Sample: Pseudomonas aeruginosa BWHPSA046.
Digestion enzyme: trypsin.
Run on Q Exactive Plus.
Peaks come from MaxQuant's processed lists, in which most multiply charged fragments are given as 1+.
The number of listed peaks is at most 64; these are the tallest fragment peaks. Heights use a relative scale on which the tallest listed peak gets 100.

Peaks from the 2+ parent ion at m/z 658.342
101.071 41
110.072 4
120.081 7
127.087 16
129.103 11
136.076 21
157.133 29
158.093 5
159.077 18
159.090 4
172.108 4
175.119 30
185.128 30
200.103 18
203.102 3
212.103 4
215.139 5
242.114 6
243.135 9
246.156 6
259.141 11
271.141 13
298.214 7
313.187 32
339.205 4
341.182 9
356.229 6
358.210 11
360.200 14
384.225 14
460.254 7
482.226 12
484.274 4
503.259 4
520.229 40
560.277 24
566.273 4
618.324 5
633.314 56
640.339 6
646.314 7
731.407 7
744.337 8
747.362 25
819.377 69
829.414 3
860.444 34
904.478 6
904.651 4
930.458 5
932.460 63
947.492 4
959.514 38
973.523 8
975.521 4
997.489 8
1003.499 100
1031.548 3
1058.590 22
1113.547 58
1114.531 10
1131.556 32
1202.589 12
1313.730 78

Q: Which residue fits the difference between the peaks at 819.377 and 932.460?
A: The spacing comes out at 113.083. That corresponds to leucine or isoleucine (L/I), residue mass 113.084.

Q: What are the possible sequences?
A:
1) IAQALE[+57.0215]LC[+57.0215]GQR (0.90)

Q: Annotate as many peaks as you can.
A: imm. Q 101.071, a2 157.133, y1-NH3 158.093, AQ-CO internal 172.108, y1 175.119, b2 185.128, AQ internal 200.103, AQA internal 271.141, b3 313.187, a4 356.229, y3 360.200, b4 384.225, ALE[+57.0215]L internal 484.274, y4 520.229, y5 633.314, y6 819.377, y7 932.460, y8 1003.499, y9-H2O 1113.547, y9-NH3 1114.531, y9 1131.556, y10 1202.589

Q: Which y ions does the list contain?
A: y1, y3, y4, y5, y6, y7, y8, y9 and y10.